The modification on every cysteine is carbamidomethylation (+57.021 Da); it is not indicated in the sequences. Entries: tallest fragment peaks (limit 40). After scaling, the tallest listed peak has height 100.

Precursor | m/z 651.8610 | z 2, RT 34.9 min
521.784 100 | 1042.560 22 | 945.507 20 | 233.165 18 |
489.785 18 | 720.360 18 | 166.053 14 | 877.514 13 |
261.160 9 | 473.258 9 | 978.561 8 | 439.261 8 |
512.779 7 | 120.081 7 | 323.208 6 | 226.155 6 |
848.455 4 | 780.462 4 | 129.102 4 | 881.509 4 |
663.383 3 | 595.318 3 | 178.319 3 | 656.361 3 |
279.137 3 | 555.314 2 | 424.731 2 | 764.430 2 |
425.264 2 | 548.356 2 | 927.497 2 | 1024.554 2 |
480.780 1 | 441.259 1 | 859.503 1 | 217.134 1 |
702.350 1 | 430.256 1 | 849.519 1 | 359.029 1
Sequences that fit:
1. IFPPKPKDTLM[+15.9949], probability 50%
2. LFPPKPKDTLM[+15.9949], probability 50%
Mass alone cannot separate the I and L versions.
Measured neutral mass: 1301.707 Da
Ion assignments (top candidate): imm F (120.081), y1 (166.053), PK internal (226.155), a2 (233.165), b2 (261.160), y2 (279.137), PPK internal (323.208), y7^2 (424.731), y8-64^2 (441.259), y8^2 (473.258), y9-64^2 (489.785), y9-18^2 (512.779), y9^2 (521.784), PPKPK internal (548.356), PKDTL internal (555.314), y10^2 (595.318), y6-64 (656.361), b6-17 (663.383), y6-18 (702.350), y6 (720.360), y7 (848.455), y8-64 (881.509), y8-18 (927.497), y8 (945.507), y9-64 (978.561), y9-18 (1024.554), y9 (1042.560)

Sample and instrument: Taxon: Homo sapiens. enzyme=chymotrypsin. Fragmentation was done with HCD.